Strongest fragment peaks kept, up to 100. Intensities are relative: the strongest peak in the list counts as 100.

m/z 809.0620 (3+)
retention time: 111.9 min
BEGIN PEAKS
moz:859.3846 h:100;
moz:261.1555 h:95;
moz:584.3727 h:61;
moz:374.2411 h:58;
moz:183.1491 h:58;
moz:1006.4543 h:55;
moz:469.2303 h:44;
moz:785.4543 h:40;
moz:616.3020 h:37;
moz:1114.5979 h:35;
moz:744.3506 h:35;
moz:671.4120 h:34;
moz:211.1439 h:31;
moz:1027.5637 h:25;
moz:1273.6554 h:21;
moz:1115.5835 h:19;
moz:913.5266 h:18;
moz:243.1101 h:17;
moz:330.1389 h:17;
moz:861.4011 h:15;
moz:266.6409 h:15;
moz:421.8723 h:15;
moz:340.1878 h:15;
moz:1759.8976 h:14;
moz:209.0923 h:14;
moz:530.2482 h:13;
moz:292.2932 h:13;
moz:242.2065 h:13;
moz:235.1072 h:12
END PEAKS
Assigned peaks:
261.1555,y(2)
374.2411,y(3)
584.3727,y(5)
671.4120,y(6)
785.4543,y(7)
913.5266,y(8)
1027.5637,y(9)
1114.5979,y(10)
211.1439,b(2)
340.1878,b(3)
469.2303,b(4)
616.3020,b(5)
744.3506,b(6)
859.3846,b(7)
1006.4543,b(8)
183.1491,a(2)
235.1072,internal-FS
243.1101,internal-NQ
330.1389,internal-SNQ
Proposed peptide: PLEEFQDFFSASNQNSPIINK 99%
Modified residues: none
Molecular formula: C109H161N27O36
Monoisotopic mass: 2424.1598 Da
Intensity explained: 84%
Backbone bonds with an ion: 15 of 20
Source protein: ZP domain-containing protein (RvY_12633, A0A1D1VK81)
Position in protein: 115-135

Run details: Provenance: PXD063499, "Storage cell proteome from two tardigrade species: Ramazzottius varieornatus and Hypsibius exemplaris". The study covers Ramazzottius varieornatus and Hypsibius exemplaris. Sample conditions: material: storage cells; treatment: starved 48 h. Digestion: trypsin. MS2 spectra: HCD, acquired on Orbitrap Exploris 480.